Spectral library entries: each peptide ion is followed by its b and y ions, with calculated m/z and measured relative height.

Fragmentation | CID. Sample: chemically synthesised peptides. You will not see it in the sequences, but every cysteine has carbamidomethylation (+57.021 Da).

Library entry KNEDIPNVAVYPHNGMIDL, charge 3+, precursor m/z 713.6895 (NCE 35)
247.129/0.080 y2
360.213/0.020 y3
400.192/0.010 y7(2+)
406.201/0.010 b7(2+)
448.718/0.030 y8(2+)
455.735/0.080 b8(2+)
487.215/0.020 b4
491.253/0.170 y4
530.250/0.100 y9(2+)
540.788/0.240 b10(2+)
548.275/0.020 y5
579.784/0.050 y10(2+)
600.299/0.190 b5
615.303/0.050 y11(2+)
622.320/0.200 b11(2+)
662.318/0.030 y6
664.837/0.180 y12(2+)
670.846/0.200 b12(2+)
697.352/0.050 b6
739.375/0.020 b13(2+)
770.385/0.040 y14(2+)
796.397/0.040 b14(2+)
799.377/0.030 y7
811.394/0.060 b7
824.908/0.030 b15(2+)
826.927/0.050 y15(2+)
884.440/0.040 y16(2+)
890.428/0.240 b16(2+)
896.429/0.230 y8
910.463/0.050 b8
946.970/1.000 b17(2+)
948.962/0.060 y17(2+)
981.500/0.080 b9
1004.483/0.560 b18(2+)
1005.983/0.160 y18(2+)
1059.493/0.200 y9
1080.568/0.090 b10
1158.561/0.090 y10
1229.598/0.030 y11
1243.632/0.020 b11

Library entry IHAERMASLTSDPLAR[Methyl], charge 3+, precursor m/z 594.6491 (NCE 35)
189.135/0.020 y1
235.658/0.030 y4(2+)
251.150/0.140 b2
304.169/0.020 b5(2+)
322.187/0.030 b3
369.689/0.050 b6(2+)
373.256/0.020 y3
387.211/0.030 y7(2+)
405.208/0.060 b7(2+)
443.753/0.040 y8(2+)
448.724/0.100 b8(2+)
451.230/0.040 b4
470.309/0.400 y4
487.269/0.010 y9(2+)
505.266/0.200 b9(2+)
522.788/0.020 y10(2+)
555.790/0.230 b10(2+)
585.336/0.420 y5
588.308/0.330 y11(2+)
656.819/0.380 b12(2+)
666.359/0.040 y12(2+)
672.367/0.210 y6
705.346/0.020 b13(2+)
730.880/0.090 y13(2+)
738.372/0.030 b6
761.888/0.030 b14(2+)
766.398/1.000 y14(2+)
773.415/0.180 y7
797.406/0.070 b15(2+)
809.409/0.040 b7
834.928/0.060 y15(2+)
886.499/0.040 y8
896.441/0.040 b8
973.531/0.040 y9
1009.525/0.050 b9

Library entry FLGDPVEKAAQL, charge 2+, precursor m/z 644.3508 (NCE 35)
260.160/0.080 y2
261.160/0.210 b2
318.181/0.050 b3
331.198/0.030 y3
402.235/0.020 y4
428.250/0.110 y8(2+)
433.208/0.560 b4
479.256/0.030 b9(2+)
485.764/0.030 y9(2+)
514.275/0.080 y10(2+)
514.774/0.170 b10(2+)
530.261/0.110 b5
570.817/0.170 y11(2+)
578.803/0.630 b11(2+)
629.329/0.120 b6
659.372/0.070 y6
758.441/0.230 y7
855.493/1.000 y8
886.467/0.060 b8
957.504/0.110 b9
970.520/0.050 y9
1027.542/0.410 y10
1028.541/0.610 b10
1156.600/0.030 b11

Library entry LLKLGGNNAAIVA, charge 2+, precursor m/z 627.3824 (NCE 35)
189.123/0.090 y2
227.175/0.030 b2
302.207/0.040 y3
355.270/0.100 b3
373.245/0.020 y4
405.745/0.020 b8(2+)
441.264/0.040 b9(2+)
444.282/0.020 y5
468.354/0.140 b4
476.782/0.250 b10(2+)
514.298/0.070 y11(2+)
525.376/0.190 b5
533.324/0.680 b11(2+)
558.325/0.030 y6
570.840/0.120 y12(2+)
582.397/1.000 b6
672.367/0.020 y7
696.440/0.060 b7
729.389/0.040 y8
786.410/0.060 y9
810.483/0.100 b8
881.520/0.070 b9
899.495/0.130 y10
952.557/0.360 b10
1027.589/0.100 y11
1065.641/0.720 b11